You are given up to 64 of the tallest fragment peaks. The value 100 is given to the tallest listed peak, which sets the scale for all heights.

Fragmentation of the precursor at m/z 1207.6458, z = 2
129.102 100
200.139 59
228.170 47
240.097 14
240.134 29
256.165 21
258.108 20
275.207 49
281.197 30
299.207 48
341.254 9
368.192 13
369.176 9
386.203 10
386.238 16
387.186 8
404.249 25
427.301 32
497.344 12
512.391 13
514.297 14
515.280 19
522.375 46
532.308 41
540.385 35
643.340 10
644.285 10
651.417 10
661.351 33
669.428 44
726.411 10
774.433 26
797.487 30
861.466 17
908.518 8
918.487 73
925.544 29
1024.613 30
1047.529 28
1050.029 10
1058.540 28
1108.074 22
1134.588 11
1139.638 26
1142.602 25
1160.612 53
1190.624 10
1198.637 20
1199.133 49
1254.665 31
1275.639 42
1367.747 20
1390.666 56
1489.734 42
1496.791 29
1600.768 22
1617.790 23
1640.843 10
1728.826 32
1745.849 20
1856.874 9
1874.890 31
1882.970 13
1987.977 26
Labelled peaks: 275.207 (y2 +KK), 404.249 (y3 +E), 532.308 (y4 +Q), 661.351 (y5 +E), 774.433 (y6 +L), 861.466 (y7 +S), 918.487 (y8 +G), 1047.529 (y9 +E), 1160.612 (y10 +L), 1275.639 (y11 +D), 1390.666 (y12 +D), 1489.734 (y13 +V), 1617.790 (y14 +Q), 1745.849 (y15 +Q), 1874.890 (y16 +E), 1987.977 (y17 +L), 1058.540 (y18(2+) +K), 1108.074 (y19(2+) +V), 200.139 (b2 +AK), 299.207 (b3 +V), 427.301 (b4 +K), 540.385 (b5 +L), 669.428 (b6 +E), 797.487 (b7 +Q), 925.544 (b8 +Q), 1024.613 (b9 +V), 1139.638 (b10 +D), 1254.665 (b11 +D), 1367.747 (b12 +L), 1496.791 (b13 +E), 1640.843 (b15 +GS), 1882.970 (b17 +LE), 1134.588 (b20(2+) +QEK), 129.102 (y1-H2O), 386.238 (y3-H2O), 514.297 (y4-H2O), 515.280 (y4-NH3), 643.340 (y5-H2O), 1142.602 (y10-H2O), 1600.768 (y14-NH3), 1728.826 (y15-NH3), 1856.874 (y16-H2O), 1050.029 (y18-NH3(2+)), 281.197 (b3-H2O), 522.375 (b5-H2O), 651.417 (b6-H2O), 908.518 (b8-NH3), 512.391 (a5), 1198.637 (precursor-H2O(2+)), 1199.133 (precursor-NH3(2+)), 228.170 (KV internal), 240.097 (EQ-H2O internal), 258.108 (EQ internal), 341.254 (VKL internal), 368.192 (QEK-H2O internal), 386.203 (QEK internal), 387.186 (LEGS internal)
Candidates:
#1 AKVKLEQQVDDLEGSLEQEKK	99%
Mods: none
Theoretical neutral mass: 2413.2700 Da
Error: +2.9 ppm
Share of listed intensity explained: 94%
Bonds covered: 19 of 20
Organism: Homo sapiens
Residues the ladder does not order: A1-K2

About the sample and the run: The sample comes from Homo sapiens. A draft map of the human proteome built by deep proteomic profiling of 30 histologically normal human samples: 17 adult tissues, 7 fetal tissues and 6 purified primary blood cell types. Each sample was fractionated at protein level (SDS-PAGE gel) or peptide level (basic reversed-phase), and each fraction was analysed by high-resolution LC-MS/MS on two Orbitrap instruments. The proteins were cleaved with trypsin. Fragmentation = HCD.